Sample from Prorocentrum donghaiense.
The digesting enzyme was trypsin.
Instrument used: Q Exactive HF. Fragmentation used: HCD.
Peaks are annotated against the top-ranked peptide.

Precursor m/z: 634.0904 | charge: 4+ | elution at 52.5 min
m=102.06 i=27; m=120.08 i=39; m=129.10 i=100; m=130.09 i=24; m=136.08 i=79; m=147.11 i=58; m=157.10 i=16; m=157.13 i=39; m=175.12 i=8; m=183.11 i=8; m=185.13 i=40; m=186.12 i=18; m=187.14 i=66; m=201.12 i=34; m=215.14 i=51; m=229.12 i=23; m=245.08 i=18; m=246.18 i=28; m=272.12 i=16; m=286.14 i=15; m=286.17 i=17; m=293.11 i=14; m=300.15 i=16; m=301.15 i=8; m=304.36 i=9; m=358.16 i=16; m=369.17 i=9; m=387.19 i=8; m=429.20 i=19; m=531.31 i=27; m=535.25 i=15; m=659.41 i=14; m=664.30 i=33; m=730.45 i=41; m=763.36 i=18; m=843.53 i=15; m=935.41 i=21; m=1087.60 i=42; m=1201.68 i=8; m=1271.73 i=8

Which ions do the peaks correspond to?
102.06 imm E, 129.10 y1-H2O, 130.09 y1-NH3, 136.08 imm Y, 147.11 y1, 157.10 int VG, 157.13 int LA-CO, 185.13 int LA, 186.12 b2, 187.14 int LT-CO, 201.12 int EV-CO, 215.14 int LT, 229.12 int EV, 245.08 int DE, 246.18 y2, 272.12 int VGD, 286.14 int EVG, 286.17 int TLA, 293.11 int YE, 300.15 int ALD, 301.15 b3, 358.16 int LDE, 387.19 int GDLT, 429.20 int ALDE, 531.31 y5, 535.25 b5, 659.41 y6, 664.30 b6, 730.45 y7, 763.36 b7, 843.53 y8, 935.41 b9, 1087.60 y10, 1271.73 y12

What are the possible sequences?
GKDAYEVGDLTLALDEIAKGEVVK
Confidence: high, 99%